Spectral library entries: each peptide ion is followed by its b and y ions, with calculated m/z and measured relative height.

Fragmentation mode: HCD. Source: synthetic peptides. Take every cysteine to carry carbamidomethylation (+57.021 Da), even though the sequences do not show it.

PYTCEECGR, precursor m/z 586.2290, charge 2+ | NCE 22
232.140	3	y2+
261.123	45	b2+
362.171	15	b3+
392.171	8	y3+
456.171	8	y7++
521.214	10	y4+
522.202	6	b4+
537.703	9	y8++
650.256	11	y5+
651.244	7	b5+
780.287	4	b6+
810.287	25	y6+
911.335	100	y7+
940.318	1	b7+
997.339	1	b8+
1074.398	22	y8+

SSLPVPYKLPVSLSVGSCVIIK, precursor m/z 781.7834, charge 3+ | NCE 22
147.113	8	y1+
175.071	2	b2+
260.197	7	y2+
288.155	4	b3+
373.281	4	y3+
385.208	4	b4+
438.255	5	y8++
481.771	5	y9++
484.277	17	b5+
538.313	3	y10++
541.816	2	b10++
581.829	3	y11++
591.350	7	b11++
632.380	6	y5+
634.866	5	b12++
679.889	5	y13++
691.408	8	b13++
719.412	16	y6+
734.924	16	b14++
776.433	100	y7+
784.458	3	b15++
812.969	5	b16++
875.502	25	y8+
882.010	1	y16++
930.537	47	y17++
962.534	34	y9+
980.071	2	y18++
985.572	8	b9+
1028.597	33	y19++
1075.618	4	y10+
1099.119	2	b21++
1162.650	6	y11+
1181.693	8	b11+
1268.725	3	b12+
1358.771	2	y13+
1381.809	3	b13+
1468.841	2	b14+

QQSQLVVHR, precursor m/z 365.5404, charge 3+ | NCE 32
156.593	5	y2++
175.119	43	y1+
206.127	7	y3++
255.661	4	y4++
257.124	5	b2+
312.178	43	y2+
344.156	5	b3+
411.246	100	y3+
472.215	6	b4+
510.315	51	y4+
585.299	2	b5+
623.399	24	y5+

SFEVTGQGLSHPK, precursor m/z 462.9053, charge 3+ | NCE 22
147.113	2	y1+
235.108	35	b2+
244.166	14	y2+
291.174	1	y5++
319.685	4	y6++
364.150	15	b3+
381.224	2	y3+
383.714	3	y7++
412.225	8	y8++
462.749	44	y9++
468.257	12	y4+
512.283	31	y10++
564.266	2	b5+
572.275	1	b11++
576.804	100	y11++
621.288	2	b6+
638.362	26	y6+
650.338	8	y12++
766.421	2	y7+
806.368	3	b8+
823.442	11	y8+
924.490	11	y9+